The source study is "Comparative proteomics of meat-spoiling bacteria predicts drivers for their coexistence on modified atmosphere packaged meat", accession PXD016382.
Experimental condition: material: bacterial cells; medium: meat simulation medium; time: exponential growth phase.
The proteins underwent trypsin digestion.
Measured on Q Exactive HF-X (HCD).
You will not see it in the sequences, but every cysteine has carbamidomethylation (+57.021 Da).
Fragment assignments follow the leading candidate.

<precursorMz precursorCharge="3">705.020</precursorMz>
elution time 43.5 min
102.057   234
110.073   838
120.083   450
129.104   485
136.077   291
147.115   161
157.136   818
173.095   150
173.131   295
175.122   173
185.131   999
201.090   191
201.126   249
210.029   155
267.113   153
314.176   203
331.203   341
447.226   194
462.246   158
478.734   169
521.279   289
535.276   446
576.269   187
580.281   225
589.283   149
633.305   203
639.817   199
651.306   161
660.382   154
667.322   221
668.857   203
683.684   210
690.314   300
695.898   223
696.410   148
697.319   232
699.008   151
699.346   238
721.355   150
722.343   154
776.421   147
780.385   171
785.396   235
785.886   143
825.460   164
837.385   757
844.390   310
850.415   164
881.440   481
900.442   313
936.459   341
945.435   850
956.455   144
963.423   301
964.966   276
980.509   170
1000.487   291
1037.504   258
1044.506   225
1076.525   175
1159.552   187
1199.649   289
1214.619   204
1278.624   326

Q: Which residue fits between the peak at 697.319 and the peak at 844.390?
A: Here the gap is 147.071, a match for phenylalanine (F) with its residue mass of 147.068.

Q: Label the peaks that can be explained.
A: {"102.057": "immonium E", "110.073": "immonium H", "120.083": "immonium F", "136.077": "immonium Y", "157.136": "a2", "173.095": "int AE-28", "173.131": "int VT-28", "175.122": "y1", "185.131": "b2", "201.090": "int AE", "201.126": "int VT", "267.113": "y5-17^2", "314.176": "b3", "535.276": "b9^2", "639.817": "y11^2", "667.322": "y17^3", "683.684": "precursor-64^3", "697.319": "y6", "699.346": "precursor-17^3", "721.355": "y12^2", "780.385": "y7-64", "785.396": "y13^2", "844.390": "y7", "881.440": "y8-64", "900.442": "y15^2", "945.435": "y8", "956.455": "y16-17^2", "964.966": "y16^2", "980.509": "y9-64", "1000.487": "y17^2", "1044.506": "y9", "1214.619": "y11-64", "1278.624": "y11"}

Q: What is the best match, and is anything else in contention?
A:
#1 IAETEKYPHVTFFM[+15.9949]NGGR: 0.99